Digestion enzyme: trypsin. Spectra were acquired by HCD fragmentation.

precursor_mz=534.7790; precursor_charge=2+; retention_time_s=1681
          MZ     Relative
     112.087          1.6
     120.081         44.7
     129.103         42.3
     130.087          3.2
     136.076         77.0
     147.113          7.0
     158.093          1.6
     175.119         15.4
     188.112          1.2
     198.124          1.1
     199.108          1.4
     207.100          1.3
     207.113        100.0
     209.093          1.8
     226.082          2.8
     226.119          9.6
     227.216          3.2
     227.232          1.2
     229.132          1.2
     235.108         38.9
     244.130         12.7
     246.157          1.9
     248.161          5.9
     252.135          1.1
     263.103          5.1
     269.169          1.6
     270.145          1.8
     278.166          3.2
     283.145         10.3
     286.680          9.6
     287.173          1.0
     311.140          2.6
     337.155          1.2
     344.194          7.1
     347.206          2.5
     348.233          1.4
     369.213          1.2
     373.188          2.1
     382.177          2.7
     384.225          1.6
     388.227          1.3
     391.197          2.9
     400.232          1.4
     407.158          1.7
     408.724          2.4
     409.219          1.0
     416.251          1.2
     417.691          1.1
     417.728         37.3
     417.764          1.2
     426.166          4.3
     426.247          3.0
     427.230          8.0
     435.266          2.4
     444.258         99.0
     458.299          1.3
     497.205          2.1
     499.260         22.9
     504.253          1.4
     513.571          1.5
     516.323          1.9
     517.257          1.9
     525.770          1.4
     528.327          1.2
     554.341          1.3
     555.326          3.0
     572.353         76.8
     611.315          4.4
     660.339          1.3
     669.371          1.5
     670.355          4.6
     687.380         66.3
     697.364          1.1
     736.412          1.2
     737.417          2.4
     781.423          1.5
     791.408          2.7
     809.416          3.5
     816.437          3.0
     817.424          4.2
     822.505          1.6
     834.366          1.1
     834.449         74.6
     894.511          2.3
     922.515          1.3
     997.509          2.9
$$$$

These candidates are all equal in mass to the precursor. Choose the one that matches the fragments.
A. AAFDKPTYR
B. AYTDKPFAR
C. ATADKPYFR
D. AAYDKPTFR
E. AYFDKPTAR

Chosen: E (AYFDKPTAR). Matching the b and y ions to the spectrum gives 3 for A, 7 for B, 4 for C, 3 for D and 15 for E.

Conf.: 99%
Annotation: 112.09 immonium R-NH3 | 120.08 immonium F | 136.08 immonium Y | 158.09 y1-NH3 | 175.12 y1 | 199.11 int PT | 207.11 a2 | 229.13 y2-NH3 | 235.11 b2 | 244.13 int DK | 246.16 y2 | 252.14 int PTA-H2O | 263.10 int FD | 270.15 int PTA | 278.17 y5-NH3(2+) | 283.15 int YF-CO | 286.68 y5(2+) | 311.14 int YF | 344.19 y6(2+) | 347.21 y3 | 382.18 b3 | 391.20 int FDK | 408.72 y7-H2O(2+) | 409.22 y7-NH3(2+) | 417.73 y7(2+) | 426.17 int YFD | 426.25 y4-H2O | 427.23 y4-NH3 | 444.26 y4 | 497.21 b4 | 499.26 y8(2+) | 525.77 precursor-H2O(2+) | 554.34 y5-H2O | 555.33 y5-NH3 | 572.35 y5 | 669.37 y6-H2O | 670.36 y6-NH3 | 687.38 y6 | 816.44 y7-H2O | 817.42 y7-NH3 | 834.45 y7 | 997.51 y8